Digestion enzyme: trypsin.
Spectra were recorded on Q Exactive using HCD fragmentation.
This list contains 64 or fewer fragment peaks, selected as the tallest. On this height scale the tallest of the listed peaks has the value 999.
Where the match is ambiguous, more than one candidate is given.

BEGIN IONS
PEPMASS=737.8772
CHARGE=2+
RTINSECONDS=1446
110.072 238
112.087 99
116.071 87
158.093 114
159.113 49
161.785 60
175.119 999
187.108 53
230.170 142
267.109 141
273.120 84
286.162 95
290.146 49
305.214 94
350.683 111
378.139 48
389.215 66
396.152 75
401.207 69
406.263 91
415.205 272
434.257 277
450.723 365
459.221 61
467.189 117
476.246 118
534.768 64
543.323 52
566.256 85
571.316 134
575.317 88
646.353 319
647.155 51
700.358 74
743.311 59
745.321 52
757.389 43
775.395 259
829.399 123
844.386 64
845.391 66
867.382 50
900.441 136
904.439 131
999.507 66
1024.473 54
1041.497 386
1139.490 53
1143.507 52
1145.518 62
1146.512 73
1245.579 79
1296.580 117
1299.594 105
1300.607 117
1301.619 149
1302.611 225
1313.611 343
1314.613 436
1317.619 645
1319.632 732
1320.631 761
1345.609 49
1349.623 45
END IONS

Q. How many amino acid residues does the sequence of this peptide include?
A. Length: 10 residues.

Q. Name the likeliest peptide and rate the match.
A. [TMTpro]-EHEEAVSVDR 99%

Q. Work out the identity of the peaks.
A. 110.072 (H immonium), 112.087 (R-NH3 immonium), 158.093 (y1-NH3), 159.113 (internal VS-CO), 175.119 (y1), 187.108 (internal VS), 267.109 (internal HE), 273.120 (y2-NH3), 290.146 (y2), 305.214 (intact tag), 378.139 (internal HEE-H2O), 389.215 (y3), 396.152 (internal HEE), 406.263 (a1), 434.257 (b1), 450.723 (b5^2), 459.221 (y4-NH3), 467.189 (internal HEEA), 476.246 (y4), 534.768 (b7-H2O^2), 543.323 (a2), 571.316 (b2), 575.317 (y5), 646.353 (y6), 700.358 (b3), 757.389 (y7-H2O), 775.395 (y7), 829.399 (b4), 900.441 (b5), 904.439 (y8), 999.507 (b6), 1024.473 (y9-NH3), 1041.497 (y9)

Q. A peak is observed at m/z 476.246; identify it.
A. Ion: y4. m/z: 476.246. Corresponds to the last 4 residues (SVDR), charge 1+.